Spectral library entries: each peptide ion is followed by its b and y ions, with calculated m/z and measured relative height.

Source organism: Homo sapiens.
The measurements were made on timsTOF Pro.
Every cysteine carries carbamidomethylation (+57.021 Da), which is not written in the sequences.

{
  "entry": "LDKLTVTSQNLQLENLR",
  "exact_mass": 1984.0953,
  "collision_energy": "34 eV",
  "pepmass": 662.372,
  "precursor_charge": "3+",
  "mz": [858.493,772.431,758.410,670.413,644.373,607.343,531.289,493.779,402.246,357.213],
  "RelativeIntensity": [59,71,100,61,82,84,63,94,26,61],
  "ion": ["b8+","y6+","y13++","b6+","y5+","b11++","y4+","b9++","y3+","b3+"]
}

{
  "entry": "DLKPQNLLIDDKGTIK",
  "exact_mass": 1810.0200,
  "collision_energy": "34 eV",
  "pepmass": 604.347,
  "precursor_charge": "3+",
  "mz": [1002.583,922.536,889.499,809.452,791.962,776.422,776.415,697.388,696.367,661.388,615.359,582.325,546.361],
  "RelativeIntensity": [39,62,65,49,35,74,91,8,23,68,100,73,50],
  "ion": ["y9+","b8+","y8+","b7+","y14++","b14++","y7+","b12++","b6+","y6+","y11++","b5+","y5+"]
}

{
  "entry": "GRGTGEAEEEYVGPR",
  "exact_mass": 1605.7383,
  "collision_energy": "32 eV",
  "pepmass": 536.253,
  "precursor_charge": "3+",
  "mz": [1016.428,978.453,849.410,720.367,629.300,591.325,558.263,428.262,329.193],
  "RelativeIntensity": [70,64,87,100,55,83,93,82,13],
  "ion": ["b10+","y8+","y7+","y6+","b7+","y5+","b6+","y4+","y3+"]
}

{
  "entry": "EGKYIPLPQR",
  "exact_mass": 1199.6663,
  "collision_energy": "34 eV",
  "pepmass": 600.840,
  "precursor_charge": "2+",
  "mz": [1014.609,898.503,886.515,801.451,723.451,688.366,610.367,591.314,513.314,478.230,400.230,315.166],
  "RelativeIntensity": [25,19,41,32,21,35,100,47,19,69,40,42],
  "ion": ["y8+","b8+","y7+","b7+","y6+","b6+","y5+","b5+","y4+","b4+","y3+","b3+"]
}

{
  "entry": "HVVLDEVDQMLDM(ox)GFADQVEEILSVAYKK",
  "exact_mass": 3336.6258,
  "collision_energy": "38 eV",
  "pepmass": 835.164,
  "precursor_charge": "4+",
  "mz": [1521.816,1279.635,1278.730,1265.577,1179.662,1166.551,1152.068,1086.548,1050.619,1035.510,1030.459,1030.006,972.493,921.577,907.452,898.975,870.464,808.493,796.930,792.425,695.409,693.357,639.869,564.314,518.259,509.308,454.230,449.287,396.716,336.203,237.135],
  "RelativeIntensity": [5,23,15,61,32,32,41,45,68,39,58,55,52,28,59,100,33,99,78,75,50,65,42,54,94,46,57,20,76,69,43],
  "ion": ["y13+","b11+","y11+","b22++","y10+","b10+","y20++","y19++","y9+","b9+","b18++","y18++","y17++","y8+","b8+","y16++","y15++","y7+","y14++","b7+","y6+","b6+","y11++","b5+","b9++","y4+","b8++","b4+","b7++","b3+","b2+"]
}

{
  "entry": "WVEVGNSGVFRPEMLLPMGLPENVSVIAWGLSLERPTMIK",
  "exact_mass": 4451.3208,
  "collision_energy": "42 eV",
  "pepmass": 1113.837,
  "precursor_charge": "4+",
  "mz": [1319.708,1120.609,1107.066,1075.521,1022.013,956.493,907.967,794.882,772.362,514.266,415.198],
  "RelativeIntensity": [60,74,66,67,76,81,90,79,71,89,100],
  "ion": ["y24++","y20++","b20++","b10+","b18++","b17++","b16++","b14++","b7+","b4+","b3+"]
}